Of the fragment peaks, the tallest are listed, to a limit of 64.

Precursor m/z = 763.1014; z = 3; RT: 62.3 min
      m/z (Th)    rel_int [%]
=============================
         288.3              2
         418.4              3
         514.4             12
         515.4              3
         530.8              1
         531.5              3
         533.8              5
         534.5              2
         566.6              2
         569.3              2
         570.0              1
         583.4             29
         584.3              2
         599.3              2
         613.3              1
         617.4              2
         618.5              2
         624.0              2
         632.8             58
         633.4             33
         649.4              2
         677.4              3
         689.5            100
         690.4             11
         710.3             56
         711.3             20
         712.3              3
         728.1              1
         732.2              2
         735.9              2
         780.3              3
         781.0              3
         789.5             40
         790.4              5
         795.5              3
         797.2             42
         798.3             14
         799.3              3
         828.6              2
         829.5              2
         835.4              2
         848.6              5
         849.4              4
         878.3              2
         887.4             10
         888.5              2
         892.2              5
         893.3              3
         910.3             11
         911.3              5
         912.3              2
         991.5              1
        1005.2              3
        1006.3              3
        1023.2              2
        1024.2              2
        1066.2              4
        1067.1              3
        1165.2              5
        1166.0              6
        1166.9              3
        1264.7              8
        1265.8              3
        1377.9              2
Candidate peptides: {"(itraq8)-LLGSM(ox)DEVVLLSPVPELR": "confident"}
Formula: C95[13C]7H175N24[15N]O31S; Matched intensity: 73%; Bond coverage: 7 of 17; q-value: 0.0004; From protein: Anaphase-promoting complex subunit 1 (Anapc1, A6HQ36); Position in protein: 544-561; Neutral mass: 2286.282 Da; Order not fixed by the main ion series: L1-E7, P13-V14, P15-R18
Peaks accounted for:
* 514.4 = y(4)
* 515.4 = y(4) M+1
* 583.4 = b(8)++
* 632.8 = b(9)++
* 689.5 = b(10)++
* 710.3 = y(6)
* 711.3 = y(6) M+1
* 789.5 = b(12)++
* 797.2 = y(7)
* 798.3 = y(7) M+1
* 887.4 = b(14)++
* 910.3 = y(8)
* 911.3 = y(8) M+1
* 1066.2 = b(7)
* 1067.1 = b(7) M+1
* 1165.2 = b(8)
* 1264.7 = b(9)
* 1265.8 = b(9) M+1

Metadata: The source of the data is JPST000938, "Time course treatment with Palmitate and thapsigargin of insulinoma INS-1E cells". Sample: Rattus rattus. Recorded for this sample: material: INS-1E insulinoma cells; strain: INS-1E. Protein cleavage by trypsin. Peptides were fragmented with CID and the spectra were recorded on LTQ Orbitrap Velos. Expect fragment mass errors of up to 0.5 m/z.